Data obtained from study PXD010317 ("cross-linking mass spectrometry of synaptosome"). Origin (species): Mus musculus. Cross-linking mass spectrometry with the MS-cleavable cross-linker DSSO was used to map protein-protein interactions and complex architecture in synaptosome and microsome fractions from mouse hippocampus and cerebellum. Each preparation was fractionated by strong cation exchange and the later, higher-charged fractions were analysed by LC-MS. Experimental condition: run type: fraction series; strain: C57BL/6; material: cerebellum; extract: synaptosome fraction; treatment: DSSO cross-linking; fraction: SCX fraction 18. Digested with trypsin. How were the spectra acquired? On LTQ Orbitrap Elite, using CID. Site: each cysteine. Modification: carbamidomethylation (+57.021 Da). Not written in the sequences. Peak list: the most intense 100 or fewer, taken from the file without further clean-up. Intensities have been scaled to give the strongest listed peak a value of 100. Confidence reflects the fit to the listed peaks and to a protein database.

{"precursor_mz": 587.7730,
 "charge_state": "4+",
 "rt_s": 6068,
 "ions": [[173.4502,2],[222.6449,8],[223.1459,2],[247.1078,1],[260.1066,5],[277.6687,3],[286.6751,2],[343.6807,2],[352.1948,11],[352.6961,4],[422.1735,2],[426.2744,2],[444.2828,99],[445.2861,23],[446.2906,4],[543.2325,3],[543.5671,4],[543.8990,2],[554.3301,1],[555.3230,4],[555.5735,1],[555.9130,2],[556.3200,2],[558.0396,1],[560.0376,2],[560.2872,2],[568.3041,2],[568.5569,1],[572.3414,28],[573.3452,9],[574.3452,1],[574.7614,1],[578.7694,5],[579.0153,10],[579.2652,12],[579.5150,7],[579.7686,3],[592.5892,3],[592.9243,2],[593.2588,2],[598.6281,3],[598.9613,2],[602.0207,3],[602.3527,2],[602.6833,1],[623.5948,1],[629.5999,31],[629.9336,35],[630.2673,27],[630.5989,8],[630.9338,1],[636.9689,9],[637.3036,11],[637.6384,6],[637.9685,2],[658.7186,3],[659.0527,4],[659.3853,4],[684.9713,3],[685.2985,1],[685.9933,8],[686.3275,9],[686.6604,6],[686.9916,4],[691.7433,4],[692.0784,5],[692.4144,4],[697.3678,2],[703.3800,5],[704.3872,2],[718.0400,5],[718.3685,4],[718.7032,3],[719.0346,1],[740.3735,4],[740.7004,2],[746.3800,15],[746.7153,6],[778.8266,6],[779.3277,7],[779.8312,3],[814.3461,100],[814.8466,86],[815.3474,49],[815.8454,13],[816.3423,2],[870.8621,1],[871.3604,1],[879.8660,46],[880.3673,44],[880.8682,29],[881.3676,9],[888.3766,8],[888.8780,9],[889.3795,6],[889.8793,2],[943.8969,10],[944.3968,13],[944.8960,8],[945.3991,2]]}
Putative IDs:
- EYFDYVREHYGN[+0.9840]AMQPSIK, probability 90%
Mods: deamidation on N12
Monoisotopic mass: 2347.0579 Da
Mass error: +2.1 ppm
Matched intensity: 73%
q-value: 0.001
From protein: Phytanoyl-CoA hydroxylase-interacting protein-like (Phyhipl, Q8BGT8)
Species: Mus musculus
Residues the ladder does not order: E1-Y2, Y5-A13, P16-K19
Matched peaks: 814.3461 (b13-H2O++); 444.2828 (y4); 814.8466 (b13-H2O++ iso1); 815.3474 (b13-H2O++ iso2); 879.8660 (b14-H2O++); 880.3673 (b14-H2O++ iso1); 880.8682 (b14-H2O++ iso2); 572.3414 (y5); 445.2861 (y4 iso1); 815.8454 (b13-H2O++ iso3); 944.3968 (b15-H2O++ iso1); 352.1948 (y6++); 637.3036 (y16+++ iso1); 943.8969 (b15-H2O++); 881.3676 (b14-H2O++ iso3); 888.8780 (b14++); 573.3452 (y5 iso1); 636.9689 (y16+++); 686.3275 (y17+++ iso1); 944.8960 (b15-H2O++ iso2); 222.6449 (y4++); 685.9933 (y17+++); 779.3277 (b12-NH3++); 889.3795 (b14++ iso1); 686.6604 (y17+++ iso2); 778.8266 (b12-H2O++); 637.6384 (y16+++ iso2); 703.3800 (y6); 260.1066 (int. MQ); 555.3230 (y5-NH3); 352.6961 (y6++ iso1); 686.9916 (y17+++ iso3); 446.2906 (y4 iso2); 779.8312 (b12-NH3++ iso1); 598.6281 (y15+++); 277.6687 (y5-H2O++); 543.2325 (b8-NH3++); 945.3991 (b15-H2O++ iso3); 598.9613 (y15+++ iso1); 426.2744 (y4-H2O); 422.1735 (b3-H2O); 286.6751 (y5++); 637.9685 (y16+++ iso3); 889.8793 (b14++ iso2); 704.3872 (y6 iso1); 343.6807 (y6-NH3++); 223.1459 (y4++ iso1); 554.3301 (y5-H2O); 574.3452 (y5 iso2)